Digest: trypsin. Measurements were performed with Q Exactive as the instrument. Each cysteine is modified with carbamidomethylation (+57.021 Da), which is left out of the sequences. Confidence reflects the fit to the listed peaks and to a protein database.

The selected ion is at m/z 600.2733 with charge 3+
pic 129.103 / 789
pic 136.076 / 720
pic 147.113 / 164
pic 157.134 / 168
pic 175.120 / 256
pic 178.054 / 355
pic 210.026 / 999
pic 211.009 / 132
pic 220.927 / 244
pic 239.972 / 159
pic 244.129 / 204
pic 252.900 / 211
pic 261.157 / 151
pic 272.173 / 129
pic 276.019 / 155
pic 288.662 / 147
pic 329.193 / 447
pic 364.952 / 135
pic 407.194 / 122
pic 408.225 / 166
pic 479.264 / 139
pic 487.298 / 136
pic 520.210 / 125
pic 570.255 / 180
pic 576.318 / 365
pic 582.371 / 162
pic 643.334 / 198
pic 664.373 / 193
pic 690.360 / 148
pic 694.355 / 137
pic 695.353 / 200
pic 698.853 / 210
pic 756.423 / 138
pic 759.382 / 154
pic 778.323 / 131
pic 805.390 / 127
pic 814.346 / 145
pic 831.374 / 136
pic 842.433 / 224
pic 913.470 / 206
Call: KDYYFNYDNPAFNK
Confidence: 99%
PTMs: none | Calculated mass: 1797.7999 Da | Precursor mass error: -1.0 ppm | Share of listed intensity explained: 40% | Neutral mass: 1797.798 Da | Residues whose order the peaks leave open: K1-D2, F5-N6
Peak labels:
y1-H2O	129.103
imm. Y	136.076
y1	147.113
b2	244.129
y2	261.157
y5++	288.662
b3	407.194
y3	408.225
y4	479.264
b4	570.255
y5	576.318
y6	690.360
y7	805.390
b6-NH3	814.346
b6	831.374